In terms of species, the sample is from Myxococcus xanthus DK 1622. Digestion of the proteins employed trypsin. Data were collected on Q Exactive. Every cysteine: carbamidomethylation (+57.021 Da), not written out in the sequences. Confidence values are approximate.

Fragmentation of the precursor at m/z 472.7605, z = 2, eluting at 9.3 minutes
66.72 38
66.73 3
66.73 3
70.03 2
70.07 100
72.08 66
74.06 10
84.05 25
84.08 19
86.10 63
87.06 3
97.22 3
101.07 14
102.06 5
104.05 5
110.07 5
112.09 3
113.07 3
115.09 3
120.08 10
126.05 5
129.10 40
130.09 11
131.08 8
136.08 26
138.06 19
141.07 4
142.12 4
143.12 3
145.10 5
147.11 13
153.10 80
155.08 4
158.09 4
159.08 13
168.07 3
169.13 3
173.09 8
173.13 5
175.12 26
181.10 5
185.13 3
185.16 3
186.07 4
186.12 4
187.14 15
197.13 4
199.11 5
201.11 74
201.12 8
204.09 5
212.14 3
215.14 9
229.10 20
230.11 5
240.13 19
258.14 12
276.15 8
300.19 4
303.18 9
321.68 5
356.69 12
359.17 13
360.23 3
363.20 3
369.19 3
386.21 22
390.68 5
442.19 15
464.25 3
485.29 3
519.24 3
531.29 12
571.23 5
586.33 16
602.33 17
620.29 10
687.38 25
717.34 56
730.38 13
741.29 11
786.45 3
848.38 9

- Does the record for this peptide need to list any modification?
  No, none.

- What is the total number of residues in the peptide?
  Residues: 9.

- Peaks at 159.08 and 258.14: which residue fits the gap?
  The gap equals 99.06 and corresponds to valine (V), which has a residue mass of 99.07.

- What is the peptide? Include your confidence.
  GTVTTVPNR
Conf.: secure, 99%

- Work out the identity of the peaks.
  - 70.07: immonium P
- 72.08: immonium V
- 74.06: immonium T
- 87.06: immonium N
- 112.09: immonium R-NH3
- 131.08: a(2)
- 141.07: b(2)-H2O
- 158.09: y(1)-NH3
- 159.08: b(2)
- 175.12: y(1)
- 240.13: b(3)-H2O
- 258.14: b(3)
- 369.19: y(3)-NH3
- 386.21: y(3)
- 464.25: precursor-NH3++
- 485.29: y(4)
- 586.33: y(5)
- 687.38: y(6)
- 786.45: y(7)

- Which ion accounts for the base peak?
  m/z 70.07 represents immonium P, namely the immonium ion of proline.